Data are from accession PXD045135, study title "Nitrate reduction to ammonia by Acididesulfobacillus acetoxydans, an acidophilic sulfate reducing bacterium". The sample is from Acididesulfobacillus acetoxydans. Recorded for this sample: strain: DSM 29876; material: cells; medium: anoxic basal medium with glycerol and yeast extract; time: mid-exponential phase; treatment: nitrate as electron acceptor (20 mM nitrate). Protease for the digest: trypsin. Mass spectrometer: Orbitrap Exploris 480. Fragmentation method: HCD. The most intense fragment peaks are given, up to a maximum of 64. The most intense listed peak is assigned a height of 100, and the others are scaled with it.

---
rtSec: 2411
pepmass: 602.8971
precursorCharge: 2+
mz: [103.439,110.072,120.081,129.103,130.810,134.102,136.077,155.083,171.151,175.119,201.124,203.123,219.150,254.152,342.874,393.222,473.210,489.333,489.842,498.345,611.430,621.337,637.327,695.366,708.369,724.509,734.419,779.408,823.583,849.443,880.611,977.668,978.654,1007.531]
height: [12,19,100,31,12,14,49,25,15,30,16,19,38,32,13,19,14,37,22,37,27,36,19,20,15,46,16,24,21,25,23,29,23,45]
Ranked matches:
#1 LNPGVLLPLLR: almost certain, 99%
PTMs: none
Chemical formula: C57H101N15O13
Calculated mass: 1203.7703 Da
Error: +7.7 ppm
Explained intensity: 30%
Protein: HEAT repeat protein (DEACI_2108, A0A8S0WYE5)
Species: Acididesulfobacillus acetoxydans
Observed mass: 1203.780 Da
Peaks accounted for: 724.509: y6, 489.333: y9^2, 498.345: y4, 254.152: int. PGV, 175.119: y1, 977.668: y9, 611.430: y5, 880.611: y8, 823.583: y7